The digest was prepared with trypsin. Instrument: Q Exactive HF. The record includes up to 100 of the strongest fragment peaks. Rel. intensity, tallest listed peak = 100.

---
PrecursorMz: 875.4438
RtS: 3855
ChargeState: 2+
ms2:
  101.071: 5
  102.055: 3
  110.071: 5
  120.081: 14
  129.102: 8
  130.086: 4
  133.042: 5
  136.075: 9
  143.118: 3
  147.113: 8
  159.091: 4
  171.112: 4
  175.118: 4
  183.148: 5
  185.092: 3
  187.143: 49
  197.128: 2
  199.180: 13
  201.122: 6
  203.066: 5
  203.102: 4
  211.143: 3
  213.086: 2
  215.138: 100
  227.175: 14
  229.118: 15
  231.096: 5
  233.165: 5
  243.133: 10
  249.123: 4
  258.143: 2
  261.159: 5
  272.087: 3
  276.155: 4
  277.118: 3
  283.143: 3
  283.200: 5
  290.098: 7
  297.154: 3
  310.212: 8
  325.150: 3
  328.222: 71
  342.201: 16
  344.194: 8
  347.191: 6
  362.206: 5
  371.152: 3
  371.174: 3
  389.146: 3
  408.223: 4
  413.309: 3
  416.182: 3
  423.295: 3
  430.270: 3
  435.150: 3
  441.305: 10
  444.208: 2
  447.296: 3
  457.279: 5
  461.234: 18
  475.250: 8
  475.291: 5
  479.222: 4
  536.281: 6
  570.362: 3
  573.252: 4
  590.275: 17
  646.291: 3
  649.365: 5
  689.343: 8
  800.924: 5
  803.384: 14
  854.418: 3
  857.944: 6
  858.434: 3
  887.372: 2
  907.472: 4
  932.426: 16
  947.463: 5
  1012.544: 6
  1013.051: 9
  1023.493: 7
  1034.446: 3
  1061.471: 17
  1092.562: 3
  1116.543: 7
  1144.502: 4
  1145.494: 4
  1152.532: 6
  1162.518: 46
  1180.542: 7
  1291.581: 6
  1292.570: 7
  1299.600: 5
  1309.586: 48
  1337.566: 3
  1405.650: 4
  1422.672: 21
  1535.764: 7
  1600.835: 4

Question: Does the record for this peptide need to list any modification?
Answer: No, nothing to report.

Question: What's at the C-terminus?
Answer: Residue: lysine (K).

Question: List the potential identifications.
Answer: TLLLFTEENVENAEK, probability 0.90

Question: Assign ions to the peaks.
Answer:
m/z 215.14: b2
m/z 328.22: b3
m/z 187.14: a2
m/z 1309.59: y11
m/z 1162.52: y10
m/z 1422.67: y12
m/z 461.23: y4
m/z 590.28: y5
m/z 1061.47: y9
m/z 932.43: y8
m/z 229.12: internal VE
m/z 227.18: internal LL
m/z 120.08: imm F
m/z 803.38: y7
m/z 199.18: internal LL-CO
m/z 441.31: b4
m/z 147.11: y1
m/z 129.10: y1-H2O
m/z 310.21: b3-H2O
m/z 689.34: y6
m/z 344.19: internal LFT-H2O
m/z 1535.76: y13
m/z 1292.57: y11-NH3
m/z 347.19: y3
m/z 201.12: internal VE-CO
m/z 1291.58: y11-H2O
m/z 362.21: internal LFT
m/z 231.10: internal TE
m/z 261.16: internal LF
m/z 233.17: internal LF-CO
m/z 475.29: internal LLFT
m/z 130.09: y1-NH3
m/z 1405.65: y12-NH3
m/z 1145.49: y10-NH3
m/z 1144.50: y10-H2O
m/z 249.12: internal FT
m/z 276.16: y2
m/z 573.25: y5-NH3
m/z 203.10: internal TE-CO
m/z 570.36: b5-H2O
m/z 413.31: a4
m/z 646.29: y11-H2O++
m/z 423.30: b4-H2O
m/z 102.06: imm E
m/z 213.09: internal TE-H2O
m/z 258.14: y2-H2O
m/z 444.21: y4-NH3
m/z 197.13: b2-H2O